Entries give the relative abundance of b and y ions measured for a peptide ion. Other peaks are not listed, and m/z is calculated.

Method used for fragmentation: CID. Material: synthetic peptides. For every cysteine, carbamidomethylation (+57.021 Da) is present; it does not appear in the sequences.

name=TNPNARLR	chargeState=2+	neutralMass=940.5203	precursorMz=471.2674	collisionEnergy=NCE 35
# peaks
175.119,14 (y1+)
216.098,14 (b2+)
258.174,1 (y4++)
288.203,6 (y2+)
313.151,1 (b3+)
363.722,100 (y6++)
420.744,14 (y7++)
427.194,4 (b4+)
444.304,4 (y3+)
498.231,6 (b5+)
515.341,4 (y4+)
629.384,3 (y5+)
654.332,8 (b6+)
726.437,23 (y6+)
767.416,12 (b7+)
$$$$

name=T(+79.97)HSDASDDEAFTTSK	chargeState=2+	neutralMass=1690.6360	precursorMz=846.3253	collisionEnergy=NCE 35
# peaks
319.080,35 (b2+)
335.193,20 (y3+)
392.198,3 (y7++)
397.621,2 (b7++)
406.112,7 (b3+)
436.240,43 (y4+)
507.225,3 (y9++)
519.656,4 (b9++)
521.139,22 (b4+)
583.309,43 (y5+)
586.259,12 (y11++)
592.176,33 (b5+)
628.709,2 (b11++)
643.773,5 (y12++)
654.346,67 (y6+)
679.208,2 (b6+)
687.289,4 (y13++)
755.818,61 (y14++)
773.272,29 (b14++)
783.388,78 (y7+)
794.235,34 (b7+)
898.415,62 (y8+)
909.262,28 (b8+)
1013.442,37 (y9+)
1038.305,25 (b9+)
1100.474,87 (y10+)
1109.342,10 (b10+)
1171.511,83 (y11+)
1256.410,25 (b11+)
1286.538,49 (y12+)
1357.458,10 (b12+)
1373.570,100 (y13+)
1458.506,3 (b13+)
1510.629,1 (y14+)
1545.538,9 (b14+)
$$$$

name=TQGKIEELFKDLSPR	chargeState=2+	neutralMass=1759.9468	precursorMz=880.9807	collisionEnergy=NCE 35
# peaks
287.135,3 (b3+)
359.204,9 (y3+)
488.285,24 (y8++)
645.340,2 (b11++)
657.357,19 (b6+)
715.410,4 (y6+)
737.917,13 (y12++)
745.398,10 (b13++)
786.399,3 (b7+)
862.478,22 (y7+)
975.562,1 (y8+)
1046.552,2 (b9+)
1104.605,100 (y9+)
1174.647,2 (b10+)
1289.674,2 (b11+)
1402.758,9 (b12+)
1474.826,5 (y12+)
1586.842,6 (b14+)
$$$$

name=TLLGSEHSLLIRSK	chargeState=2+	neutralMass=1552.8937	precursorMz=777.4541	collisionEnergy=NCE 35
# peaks
234.145,2 (y2+)
328.223,3 (b3+)
369.693,2 (b7++)
385.245,3 (b4+)
390.246,27 (y3+)
408.769,1 (y7++)
413.209,2 (b8++)
472.277,1 (b5+)
477.298,3 (y8++)
503.330,23 (y4+)
526.293,2 (b10++)
541.819,4 (y9++)
582.835,11 (b11++)
585.336,9 (y10++)
601.319,7 (b6+)
613.846,25 (y11++)
616.414,33 (y5+)
660.885,42 (b12++)
670.388,100 (y12++)
704.401,26 (b13++)
726.930,6 (y13++)
729.498,21 (y6+)
738.378,23 (b7+)
816.530,48 (y7+)
825.410,15 (b8+)
938.494,18 (b9+)
953.589,57 (y8+)
1051.578,22 (b10+)
1082.632,18 (y9+)
1164.662,24 (b11+)
1169.664,10 (y10+)
1226.685,31 (y11+)
1320.763,3 (b12+)
1339.769,13 (y12+)
$$$$

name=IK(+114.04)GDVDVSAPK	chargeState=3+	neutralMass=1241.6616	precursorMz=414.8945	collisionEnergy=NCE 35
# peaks
201.621,2 (y4++)
244.166,5 (y2+)
251.155,20 (y5++)
308.669,14 (y6++)
314.177,6 (b5++)
315.203,24 (y3+)
356.229,3 (b2+)
358.203,4 (y7++)
371.690,42 (b6++)
402.235,100 (y4+)
421.224,12 (b7++)
444.227,1 (y9++)
464.740,11 (b8++)
500.259,4 (b9++)
501.303,27 (y5+)
528.278,5 (b4+)
565.296,5 (y10++)
616.330,13 (y6+)
627.346,14 (b5+)
742.373,43 (b6+)
841.441,1 (b7+)
887.447,5 (y9+)
$$$$

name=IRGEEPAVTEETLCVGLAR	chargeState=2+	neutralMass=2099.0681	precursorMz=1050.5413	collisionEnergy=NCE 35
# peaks
327.214,2 (b3+)
359.240,1 (y3+)
416.262,4 (y4+)
456.257,20 (b4+)
515.330,5 (y5+)
574.292,2 (y10++)
585.299,55 (b5+)
606.299,1 (b11++)
656.823,3 (b12++)
675.361,9 (y6+)
682.352,5 (b6+)
709.869,1 (y13++)
753.389,8 (b7+)
758.395,5 (y14++)
788.445,9 (y7+)
793.380,2 (b14++)
822.917,4 (y15++)
842.914,4 (b15++)
852.457,10 (b8+)
871.425,3 (b16++)
887.438,2 (y16++)
889.492,32 (y8+)
915.949,4 (y17++)
927.967,3 (b17++)
953.505,6 (b9+)
963.485,4 (b18++)
993.999,8 (y18++)
1018.535,47 (y9+)
1082.548,15 (b10+)
1147.578,13 (y10+)
1211.590,21 (b11+)
1248.625,32 (y11+)
1312.638,5 (b12+)
1347.694,13 (y12+)
1418.731,4 (y13+)
1425.722,13 (b13+)
1515.784,100 (y14+)
1585.753,2 (b14+)
1644.826,13 (y15+)
1684.821,6 (b15+)
1741.843,3 (b16+)
1773.869,2 (y16+)
1830.890,13 (y17+)
1854.927,4 (b17+)
1925.964,7 (b18+)
$$$$

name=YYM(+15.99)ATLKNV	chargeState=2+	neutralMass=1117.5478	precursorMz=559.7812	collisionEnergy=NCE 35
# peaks
232.129,34 (y2+)
327.134,24 (b2+)
360.224,32 (y3+)
396.718,12 (y7++)
444.220,10 (b7++)
473.308,29 (y4+)
474.169,37 (b3+)
478.250,20 (y8++)
501.242,100 (b8++)
545.206,20 (b4+)
574.356,26 (y5+)
645.393,56 (y6+)
646.254,34 (b5+)
759.338,54 (b6+)
792.428,90 (y7+)
887.433,40 (b7+)
955.492,8 (y8+)
1001.476,17 (b8+)
$$$$

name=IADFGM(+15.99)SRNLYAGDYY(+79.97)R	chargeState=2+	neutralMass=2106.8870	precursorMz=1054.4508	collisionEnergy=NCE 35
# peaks
418.149,3 (y2+)
504.245,2 (b5+)
504.732,1 (b9++)
550.726,2 (y8++)
581.212,48 (y3+)
651.281,1 (b6+)
685.798,2 (y10++)
696.239,6 (y4+)
729.314,5 (y11++)
738.313,2 (b7+)
753.260,12 (y5+)
764.348,3 (b14++)
802.832,1 (y12++)
824.297,35 (y6+)
831.343,8 (y13++)
894.414,7 (b8+)
904.877,100 (y14++)
962.390,27 (y15++)
967.395,5 (b16++)
987.361,23 (y7+)
997.909,9 (y16++)
1008.457,7 (b9+)
1100.445,4 (y8+)
1121.541,6 (b10+)
1214.488,9 (y9+)
1284.604,11 (b11+)
1355.641,8 (b12+)
1370.589,2 (y10+)
1457.621,3 (y11+)
1527.690,28 (b14+)
1933.783,3 (b16+)
$$$$

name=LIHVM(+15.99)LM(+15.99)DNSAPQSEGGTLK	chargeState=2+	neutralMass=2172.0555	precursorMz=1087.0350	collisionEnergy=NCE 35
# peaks
364.234,6 (b3+)
418.266,2 (y4+)
463.303,6 (b4+)
475.287,11 (y5+)
604.330,4 (y6+)
610.338,9 (b5+)
691.362,11 (y7+)
723.422,11 (b6+)
870.458,6 (b7+)
905.422,4 (y17++)
916.473,100 (y9+)
973.951,30 (y18++)
985.485,19 (b8+)
987.511,19 (y10+)
1013.982,9 (b19++)
1030.493,2 (y19++)
1074.543,11 (y11+)
1099.527,4 (b9+)
1186.559,6 (b10+)
1188.585,28 (y12+)
1257.597,43 (b11+)
1303.612,11 (y13+)
1450.648,13 (y14+)
1482.708,6 (b13+)
1563.732,11 (y15+)
1698.783,6 (b15+)
1710.767,11 (y16+)
1809.836,9 (y17+)
$$$$

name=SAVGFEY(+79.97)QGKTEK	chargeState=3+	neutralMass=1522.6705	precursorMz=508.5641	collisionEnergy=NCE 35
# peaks
159.076,4 (b2+)
258.145,5 (b3+)
315.166,1 (b4+)
462.235,1 (b5+)
531.729,4 (y8++)
605.263,10 (y9++)
624.768,3 (b11++)
633.774,58 (y10++)
683.308,100 (y11++)
718.826,2 (y12++)
$$$$